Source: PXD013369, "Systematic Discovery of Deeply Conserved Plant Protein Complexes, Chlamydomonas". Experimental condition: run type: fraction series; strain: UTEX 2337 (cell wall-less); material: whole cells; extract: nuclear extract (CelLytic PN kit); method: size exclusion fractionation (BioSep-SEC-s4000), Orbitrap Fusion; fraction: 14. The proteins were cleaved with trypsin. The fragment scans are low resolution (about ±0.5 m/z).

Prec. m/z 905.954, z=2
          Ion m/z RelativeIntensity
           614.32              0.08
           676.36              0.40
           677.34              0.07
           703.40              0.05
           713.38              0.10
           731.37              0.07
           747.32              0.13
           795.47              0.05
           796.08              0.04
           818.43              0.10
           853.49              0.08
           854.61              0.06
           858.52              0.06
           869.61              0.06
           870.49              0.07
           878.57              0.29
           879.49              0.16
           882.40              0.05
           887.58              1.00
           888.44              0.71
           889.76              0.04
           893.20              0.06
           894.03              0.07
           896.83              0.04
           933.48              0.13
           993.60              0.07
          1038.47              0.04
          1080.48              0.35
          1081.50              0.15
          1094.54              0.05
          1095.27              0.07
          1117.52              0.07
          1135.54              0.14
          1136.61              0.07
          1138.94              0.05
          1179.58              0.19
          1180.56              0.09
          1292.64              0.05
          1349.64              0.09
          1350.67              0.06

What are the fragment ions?
676.36  y_5
747.32  y_6
818.43  y_7
933.48  y_8
1080.48  y_9
1179.58  y_10
1292.64  y_11
1349.64  y_12
796.08  y_15 2+
731.37  b_8
878.57  b_9
993.60  b_10
1135.54  b_12
614.32  b_7-H2O
713.38  b_8-H2O
1117.52  b_12-H2O
703.40  a_8
677.34  y_5 M+1
879.49  b_9 M+1
1081.50  y_9 M+1
1136.61  b_12 M+1
1180.56  y_10 M+1
1350.67  y_12 M+1

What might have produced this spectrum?
YGLGAGLVFDAAPIC[Carbamidomethyl]MR
Probability: 99%
Could also be: none in contention

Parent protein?
SRCR domain-containing protein (CHLRE_02g099350v5, A0A2K3E279), residues 404 to 420.

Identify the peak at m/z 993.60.
The peak at m/z 993.60 belongs to b_10, i.e. the first 10 residues (YGLGAGLVFD), charge 1+.

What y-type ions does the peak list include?
y5, y6, y7, y8, y9, y10, y11, y12 and y15.